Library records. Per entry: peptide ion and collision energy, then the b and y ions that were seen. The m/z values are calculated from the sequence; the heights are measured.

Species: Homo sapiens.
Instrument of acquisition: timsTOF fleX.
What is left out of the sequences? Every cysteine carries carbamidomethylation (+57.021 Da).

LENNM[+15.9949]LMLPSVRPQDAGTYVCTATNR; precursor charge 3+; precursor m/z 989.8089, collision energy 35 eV
618.255: 46.1 <b5>
731.339: 70.8 <b6>
975.464: 46.1 <b8>
984.457: 33.8 <y8>
996.981: 100.0 <y18++>
1053.523: 89.2 <y19++>

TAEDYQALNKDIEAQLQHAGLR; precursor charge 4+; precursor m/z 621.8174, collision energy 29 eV
302.135: 39.3 <b3>
416.262: 46.4 <y4>
461.764: 61.6 <y8++>
553.320: 22.3 <y5>
618.346: 8.9 <y11++>
681.379: 42.8 <y6>
739.907: 45.5 <y13++>
853.471: 100.0 <y15++>
888.989: 41.1 <y16++>
1034.550: 75.9 <y18++>
1350.712: 31.2 <y12>

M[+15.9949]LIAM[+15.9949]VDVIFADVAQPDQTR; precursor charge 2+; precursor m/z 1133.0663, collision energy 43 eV
616.305: 48.3 <y5>
691.352: 44.8 <b6>
744.363: 100.0 <y6>
806.379: 48.3 <b7>
815.401: 86.2 <y7>
905.447: 39.6 <b8>
914.469: 68.9 <y8>
1018.531: 86.2 <b9>
1236.637: 44.8 <b11>
1247.601: 55.2 <y11>
1574.781: 17.2 <y14>

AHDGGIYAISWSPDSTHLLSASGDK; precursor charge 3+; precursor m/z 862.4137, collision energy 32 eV
357.664: 50.9 <b7++>
406.193: 20.8 <y4>
493.241: 55.7 <b10++>
551.257: 27.4 <b6>
558.288: 20.8 <y11++>
564.262: 55.7 <y6>
664.328: 34.9 <y13++>
677.346: 42.5 <y7>
707.844: 48.1 <y14++>
714.321: 9.4 <b7>
785.358: 41.5 <b8>
898.442: 46.2 <b9>
936.460: 75.5 <y18++>
1055.005: 72.7 <b20++>
1074.534: 53.8 <y20++>
1103.045: 64.2 <y21++>
1189.069: 66.0 <y23++>
1220.064: 100.0 <b24++>
1258.585: 10.4 <b12>

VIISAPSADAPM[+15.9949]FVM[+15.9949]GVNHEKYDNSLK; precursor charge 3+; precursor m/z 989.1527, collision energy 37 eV
326.244: 100.0 <b3>
413.276: 22.8 <b4>
484.313: 68.5 <b5>
581.366: 9.8 <b6>
668.398: 22.8 <b7>
867.457: 12.0 <y7>
1056.498: 43.5 <y18++>
1114.012: 40.2 <y19++>
1149.530: 56.5 <y20++>
1241.573: 65.2 <y22++>
1277.091: 67.4 <y23++>
1320.607: 29.3 <y24++>
1377.149: 45.7 <y25++>

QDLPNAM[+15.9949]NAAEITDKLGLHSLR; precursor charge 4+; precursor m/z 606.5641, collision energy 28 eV
357.177: 33.5 <b3>
375.235: 55.9 <y3>
512.294: 40.1 <y4>
519.806: 46.7 <y9++>
568.273: 32.9 <b5>
570.330: 100.0 <y10++>
626.872: 30.9 <y11++>
639.310: 67.1 <b6>
682.399: 50.6 <y6>
691.394: 49.3 <y12++>
726.912: 44.1 <y13++>
762.431: 67.1 <y14++>
786.345: 28.3 <b7>
795.484: 38.8 <y7>
819.452: 52.6 <y15++>
900.388: 17.8 <b8>
923.578: 19.7 <y8>
1042.462: 16.4 <b10>
1139.653: 37.5 <y10>

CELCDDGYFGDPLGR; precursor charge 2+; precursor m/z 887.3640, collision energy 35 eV
290.081: 80.5 <b2>
403.165: 83.1 <b3>
557.304: 54.5 <y5>
563.195: 61.0 <b4>
614.326: 52.0 <y6>
678.222: 100.0 <b5>
761.394: 36.4 <y7>
793.249: 79.2 <b6>
850.271: 53.2 <b7>
924.457: 39.0 <y8>
981.479: 46.8 <y9>
1013.334: 55.9 <b8>
1371.563: 63.6 <y12>

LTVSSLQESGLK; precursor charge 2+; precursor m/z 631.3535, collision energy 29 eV
401.239: 9.6 <b4>
404.250: 33.5 <y4>
488.271: 22.3 <b5>
533.293: 26.6 <y5>
601.356: 40.4 <b6>
661.352: 26.6 <y6>
729.414: 19.2 <b7>
774.436: 25.0 <y7>
861.468: 44.1 <y8>
948.500: 100.0 <y9>
1002.510: 4.8 <b10>
1047.568: 43.1 <y10>
1115.594: 18.1 <b11>
1148.616: 13.8 <y11>

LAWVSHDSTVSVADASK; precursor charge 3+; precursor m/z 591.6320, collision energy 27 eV
371.208: 66.4 <b3>
420.209: 9.3 <y4>
470.276: 86.9 <b4>
491.246: 58.0 <y5>
590.314: 69.1 <y6>
592.291: 58.9 <b11++>
608.794: 63.6 <y12++>
652.310: 90.7 <y13++>
677.344: 49.5 <b13++>
677.346: 86.9 <y7>
701.844: 95.3 <y14++>
776.415: 72.0 <y8>
794.884: 100.0 <y15++>
830.402: 48.6 <y16++>
877.463: 10.3 <y9>
896.426: 9.3 <b8>
964.495: 29.0 <y10>
997.474: 35.5 <b9>
1079.521: 57.0 <y11>
1096.542: 42.1 <b10>
1303.612: 23.4 <y13>

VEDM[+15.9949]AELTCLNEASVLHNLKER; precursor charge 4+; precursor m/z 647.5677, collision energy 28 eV
344.145: 81.8 <b3>
548.317: 83.6 <y9++>
562.218: 40.0 <b5>
583.836: 72.7 <y10++>
648.357: 80.9 <y11++>
659.383: 67.3 <y5>
691.260: 38.2 <b6>
705.378: 89.1 <y12++>
761.920: 63.6 <y13++>
796.442: 54.5 <y6>
804.344: 9.1 <b7>
841.936: 100.0 <y14++>
892.460: 60.0 <y15++>
909.526: 54.5 <y7>
1065.423: 34.5 <b9>

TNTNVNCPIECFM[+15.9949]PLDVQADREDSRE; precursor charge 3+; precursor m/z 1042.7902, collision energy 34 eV
391.194: 82.5 <y3>
530.257: 66.7 <b5>
765.363: 76.2 <y13++>
1014.467: 34.9 <b9>
1299.057: 100.0 <y21++>
1597.644: 68.3 <b13>